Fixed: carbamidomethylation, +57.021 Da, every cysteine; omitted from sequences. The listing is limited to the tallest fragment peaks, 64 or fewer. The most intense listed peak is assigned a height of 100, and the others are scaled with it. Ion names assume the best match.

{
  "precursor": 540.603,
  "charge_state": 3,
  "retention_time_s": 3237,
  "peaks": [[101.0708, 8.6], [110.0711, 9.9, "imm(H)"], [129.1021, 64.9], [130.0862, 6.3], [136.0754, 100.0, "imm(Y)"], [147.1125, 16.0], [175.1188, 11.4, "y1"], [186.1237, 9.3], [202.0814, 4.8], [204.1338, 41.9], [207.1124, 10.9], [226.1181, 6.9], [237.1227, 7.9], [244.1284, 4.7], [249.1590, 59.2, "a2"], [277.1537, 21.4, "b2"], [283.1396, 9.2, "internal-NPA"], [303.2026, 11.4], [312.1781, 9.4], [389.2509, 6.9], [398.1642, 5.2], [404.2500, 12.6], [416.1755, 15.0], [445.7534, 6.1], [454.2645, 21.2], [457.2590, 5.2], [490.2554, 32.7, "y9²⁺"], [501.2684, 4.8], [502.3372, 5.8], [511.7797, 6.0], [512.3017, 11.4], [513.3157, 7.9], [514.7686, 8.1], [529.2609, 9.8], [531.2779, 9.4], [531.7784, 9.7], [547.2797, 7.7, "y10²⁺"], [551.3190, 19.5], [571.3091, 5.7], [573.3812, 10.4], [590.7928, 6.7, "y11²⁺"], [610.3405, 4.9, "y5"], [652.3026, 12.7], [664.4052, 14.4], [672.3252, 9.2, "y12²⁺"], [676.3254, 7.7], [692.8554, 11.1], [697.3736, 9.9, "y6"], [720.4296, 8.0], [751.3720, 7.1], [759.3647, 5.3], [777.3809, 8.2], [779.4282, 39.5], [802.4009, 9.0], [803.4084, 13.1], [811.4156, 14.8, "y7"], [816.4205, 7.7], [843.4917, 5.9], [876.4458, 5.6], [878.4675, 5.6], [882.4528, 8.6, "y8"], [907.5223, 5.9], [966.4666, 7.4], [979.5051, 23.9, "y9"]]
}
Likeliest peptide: YLYSNPANSAHLNR
Reliability: 0.99
Modifications: none | Formula: C71H106N22O22 | Intensity explained: 37% | Backbone bonds with an ion: 9 of 13 | Precursor neutral mass: 1618.787 Da | Order taken from the database: Y1-L2, A10-N13
Likely co-fragmented peptide: GDKDIFTVGK [z=2] - 147.1125: y1; 204.1338: y2; 303.2026: y3; 404.2500: y4; 416.1755: b4; 529.2609: b5; 551.3190: y5; 664.4052: y6; 676.3254: b6; 777.3809: b7; 779.4282: y7; 876.4458: b8; 907.5223: y8

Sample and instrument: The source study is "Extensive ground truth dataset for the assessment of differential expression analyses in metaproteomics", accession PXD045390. The digest was prepared with trypsin. Tandem mass spectra were obtained on Orbitrap Exploris 480 by means of HCD fragmentation.